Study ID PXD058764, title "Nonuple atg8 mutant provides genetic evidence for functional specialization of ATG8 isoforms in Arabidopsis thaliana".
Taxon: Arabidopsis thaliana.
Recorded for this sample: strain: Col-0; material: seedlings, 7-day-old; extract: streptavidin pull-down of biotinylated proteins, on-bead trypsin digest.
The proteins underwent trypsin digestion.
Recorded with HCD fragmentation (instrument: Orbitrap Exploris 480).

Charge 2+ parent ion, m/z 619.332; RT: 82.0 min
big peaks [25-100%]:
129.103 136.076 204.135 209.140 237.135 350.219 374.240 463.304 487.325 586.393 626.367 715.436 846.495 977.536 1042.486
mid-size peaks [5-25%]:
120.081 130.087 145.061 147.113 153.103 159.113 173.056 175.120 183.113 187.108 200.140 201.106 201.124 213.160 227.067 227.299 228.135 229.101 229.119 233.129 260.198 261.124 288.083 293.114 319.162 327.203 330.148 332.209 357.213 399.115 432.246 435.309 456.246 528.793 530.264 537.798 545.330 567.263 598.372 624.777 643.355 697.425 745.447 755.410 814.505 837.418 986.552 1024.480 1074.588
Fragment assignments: [(136.076, "immonium Y"), (846.495, "y8"), (977.536, "y9"), (204.135, "y2"), (129.103, "y1-18"), (537.798, "y10(2+)"), (319.162, "y3"), (147.113, "y1"), (233.129, "a2"), (432.246, "y4"), (187.108, "y2-17"), (745.447, "y7"), (528.793, "y10-18(2+)"), (261.124, "b2"), (545.330, "y5"), (130.087, "y1-17"), (1074.588, "y10"), (330.148, "PMT internal"), (530.264, "PMTSL internal"), (643.355, "PMTSLI internal")]
Sequence: YPMTSLILN(deam)GK
Estimated probability: 0.90
Formula: C56H92N12O17S
Monoisotopic mass: 1236.6424 Da
Intensity explained: 36%
Taxon: Arabidopsis thaliana
Residues the ladder does not order: S5-L6